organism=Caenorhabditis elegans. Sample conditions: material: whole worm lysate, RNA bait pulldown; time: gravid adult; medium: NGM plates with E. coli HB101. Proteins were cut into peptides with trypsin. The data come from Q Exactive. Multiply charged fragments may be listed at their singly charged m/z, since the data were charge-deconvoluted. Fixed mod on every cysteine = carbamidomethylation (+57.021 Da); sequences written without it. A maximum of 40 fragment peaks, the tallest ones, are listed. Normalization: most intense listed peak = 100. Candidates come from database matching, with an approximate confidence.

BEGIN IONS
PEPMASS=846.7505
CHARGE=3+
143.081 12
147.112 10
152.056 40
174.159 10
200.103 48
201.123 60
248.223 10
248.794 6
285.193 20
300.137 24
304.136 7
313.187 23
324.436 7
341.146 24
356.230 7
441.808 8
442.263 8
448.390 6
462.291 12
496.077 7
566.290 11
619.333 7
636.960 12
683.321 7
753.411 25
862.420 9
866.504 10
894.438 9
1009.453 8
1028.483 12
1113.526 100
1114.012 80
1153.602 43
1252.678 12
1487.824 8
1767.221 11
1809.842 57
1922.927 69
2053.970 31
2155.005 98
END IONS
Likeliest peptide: AAGLATMISTMRPDIDNVDEYVR (confidence 90%)
Molecular formula: C107H176N30O37S2
Explained intensity: 56%
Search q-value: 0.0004
Peak annotations: 566.290 y4, 894.438 y7, 1009.453 y8, 1809.842 y15, 1922.927 y16, 2053.970 y17, 2155.005 y18, 1113.526 y19^2, 143.081 b2, 200.103 b3, 313.187 b4, 285.193 a4, 201.123 IS internal